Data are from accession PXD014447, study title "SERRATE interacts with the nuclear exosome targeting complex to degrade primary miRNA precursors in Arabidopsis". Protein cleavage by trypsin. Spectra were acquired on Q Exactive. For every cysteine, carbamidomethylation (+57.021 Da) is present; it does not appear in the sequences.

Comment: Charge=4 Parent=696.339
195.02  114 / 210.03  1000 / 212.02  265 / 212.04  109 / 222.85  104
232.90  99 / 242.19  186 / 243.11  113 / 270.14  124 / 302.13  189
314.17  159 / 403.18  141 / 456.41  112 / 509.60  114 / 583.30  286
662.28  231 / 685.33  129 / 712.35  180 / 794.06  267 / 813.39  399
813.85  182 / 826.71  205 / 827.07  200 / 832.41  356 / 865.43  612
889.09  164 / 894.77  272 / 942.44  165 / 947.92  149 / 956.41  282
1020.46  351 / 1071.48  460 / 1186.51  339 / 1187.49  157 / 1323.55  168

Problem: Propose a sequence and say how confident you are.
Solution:
1) TSVDVLKKDGLMATHDEETENFFR [99%]

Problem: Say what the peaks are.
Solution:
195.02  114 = unassigned / 210.03  1000 = unassigned / 212.02  265 = unassigned / 212.04  109 = unassigned / 222.85  104 = unassigned
232.90  99 = unassigned / 242.19  186 = int(LK) / 243.11  113 = unassigned / 270.14  124 = b3-18 / 302.13  189 = int(SVD)
314.17  159 = int(VDV) / 403.18  141 = b4 / 456.41  112 = unassigned / 509.60  114 = unassigned / 583.30  286 = y4
662.28  231 = y10^2 / 685.33  129 = unassigned / 712.35  180 = y5 / 794.06  267 = y20^3 / 813.39  399 = y6
813.85  182 = y13^2 / 826.71  205 = unassigned / 827.07  200 = unassigned / 832.41  356 = y21^3 / 865.43  612 = y22^3
889.09  164 = unassigned / 894.77  272 = unassigned / 942.44  165 = y7 / 947.92  149 = unassigned / 956.41  282 = y16^2
1020.46  351 = y17^2 / 1071.48  460 = y8 / 1186.51  339 = y9 / 1187.49  157 = unassigned / 1323.55  168 = y10

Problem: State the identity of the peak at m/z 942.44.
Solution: m/z 942.44 corresponds to y7, i.e. the last 7 residues (ETENFFR), charge 1+.

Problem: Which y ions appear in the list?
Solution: y4, y5, y6, y7, y8, y9, y10, y13, y16, y17, y20, y21 and y22.

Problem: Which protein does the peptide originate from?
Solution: Phospholipase D alpha 1 (PLDALPHA1, Q38882), residues 277 to 300 (other genes whose proteins hold it: 1).

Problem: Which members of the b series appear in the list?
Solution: b4.